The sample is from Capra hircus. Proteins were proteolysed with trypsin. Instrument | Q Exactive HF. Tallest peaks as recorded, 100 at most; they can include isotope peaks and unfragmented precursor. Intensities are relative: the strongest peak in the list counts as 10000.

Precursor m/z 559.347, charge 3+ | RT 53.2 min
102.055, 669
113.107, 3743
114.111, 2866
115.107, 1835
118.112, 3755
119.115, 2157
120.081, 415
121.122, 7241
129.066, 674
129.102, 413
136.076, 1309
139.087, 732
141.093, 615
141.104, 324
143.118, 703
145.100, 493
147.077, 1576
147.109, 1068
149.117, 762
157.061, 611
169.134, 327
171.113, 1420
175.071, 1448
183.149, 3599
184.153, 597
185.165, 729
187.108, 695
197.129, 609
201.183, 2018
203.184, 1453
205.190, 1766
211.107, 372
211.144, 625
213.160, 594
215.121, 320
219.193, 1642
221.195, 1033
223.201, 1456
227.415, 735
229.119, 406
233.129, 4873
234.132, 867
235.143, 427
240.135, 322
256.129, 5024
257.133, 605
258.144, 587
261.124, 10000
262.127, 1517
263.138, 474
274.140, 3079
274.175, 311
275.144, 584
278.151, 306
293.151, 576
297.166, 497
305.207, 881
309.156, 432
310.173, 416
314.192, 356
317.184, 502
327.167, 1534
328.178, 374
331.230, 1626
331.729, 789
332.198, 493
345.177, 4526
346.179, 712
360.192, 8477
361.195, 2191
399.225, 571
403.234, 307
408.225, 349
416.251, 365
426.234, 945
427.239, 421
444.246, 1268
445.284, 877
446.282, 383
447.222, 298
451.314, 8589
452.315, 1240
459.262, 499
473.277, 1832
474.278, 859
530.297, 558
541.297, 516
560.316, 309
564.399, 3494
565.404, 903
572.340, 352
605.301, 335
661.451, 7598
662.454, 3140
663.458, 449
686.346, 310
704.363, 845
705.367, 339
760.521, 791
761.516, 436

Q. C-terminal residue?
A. Lysine, i.e. K.

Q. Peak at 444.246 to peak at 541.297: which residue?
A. Peak-to-peak difference 97.051; matches proline (P), residue mass 97.053.

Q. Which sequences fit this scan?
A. SSVAVPYVIVPLK(+304.21), 99%

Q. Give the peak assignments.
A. 113.107 (tag reporter); 114.111 (tag reporter); 115.107 (tag reporter); 118.112 (tag reporter); 119.115 (tag reporter); 121.122 (tag reporter); 136.076 (imm. Y); 147.077 (a(2)); 157.061 (b(2)-H2O); 175.071 (b(2)); 240.135 (internal SVA-H2O); 256.129 (b(3)-H2O); 257.133 (b(3)-H2O iso1); 258.144 (internal SVA); 274.140 (b(3)); 275.144 (b(3) iso1); 327.167 (b(4)-H2O); 331.230 (y(3)(2+)); 331.729 (y(3)(2+) iso1); 345.177 (b(4)); 346.179 (b(4) iso1); 360.192 (internal VPY); 361.195 (internal VPY iso1); 416.251 (a(5)); 426.234 (b(5)-H2O); 427.239 (b(5)-H2O iso1); 444.246 (b(5)); 451.314 (y(1)); 452.315 (y(1) iso1); 459.262 (internal VPYV); 473.277 (internal PYVI); 474.278 (internal PYVI iso1); 541.297 (b(6)); 564.399 (y(2)); 565.404 (y(2) iso1); 572.340 (internal PYVIV); 661.451 (y(3)); 662.454 (y(3) iso1); 663.458 (y(3) iso2); 686.346 (b(7)-H2O); 704.363 (b(7)); 705.367 (b(7) iso1); 760.521 (y(4))

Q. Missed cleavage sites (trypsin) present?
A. It has none.

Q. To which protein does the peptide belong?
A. Complement C3 (C3, Q2UVX4, Bos taurus), residues 891 to 903; it is shared, with other genes numbering 11.

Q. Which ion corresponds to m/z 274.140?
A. Ion b(3) is the peak at m/z 274.140: the first 3 residues (SSV), charge 1+.